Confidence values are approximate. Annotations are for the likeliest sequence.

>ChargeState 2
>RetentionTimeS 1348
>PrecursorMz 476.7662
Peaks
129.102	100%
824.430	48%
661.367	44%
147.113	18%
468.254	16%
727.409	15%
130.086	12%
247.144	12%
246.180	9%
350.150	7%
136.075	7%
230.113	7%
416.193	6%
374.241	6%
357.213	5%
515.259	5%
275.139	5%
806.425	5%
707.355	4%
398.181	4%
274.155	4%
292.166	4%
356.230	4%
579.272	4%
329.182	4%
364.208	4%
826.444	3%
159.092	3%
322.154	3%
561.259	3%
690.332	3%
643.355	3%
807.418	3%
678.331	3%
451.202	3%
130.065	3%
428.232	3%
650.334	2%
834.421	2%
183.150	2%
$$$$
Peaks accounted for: y(1) +K = 147.113; y(2) +V = 246.180; y(3) +Q = 374.241; y(5) +WT = 661.367; y(6) +Y = 824.430; b(2) +KY = 292.166; b(5) +WTQ = 707.355; b(6) +V = 806.425; y(1)-H2O = 129.102; y(1)-NH3 = 130.086; y(3)-H2O = 356.230; y(3)-NH3 = 357.213; y(5)-H2O = 643.355; b(2)-H2O = 274.155; b(2)-NH3 = 275.139; b(5)-NH3 = 690.332; p-NH3(2+) = 468.254; internal-TQ = 230.113; internal-YW-CO = 322.154; internal-TQV = 329.182; internal-YW = 350.150; internal-WTQ-H2O = 398.181; internal-WTQ = 416.193; internal-WTQV = 515.259; Imm-Y = 136.075; Imm-W = 159.092
Assignment: KYWTQVK - very high, 99%
Precursor mass error: +0.0 ppm | Stretches of unproven order: W3-T4

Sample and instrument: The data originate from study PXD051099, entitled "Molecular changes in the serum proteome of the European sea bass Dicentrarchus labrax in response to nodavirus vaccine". The sample derives from Dicentrarchus labrax. The sample: material: blood serum. The protease used was trypsin. The measurements were made on Orbitrap Exploris 480.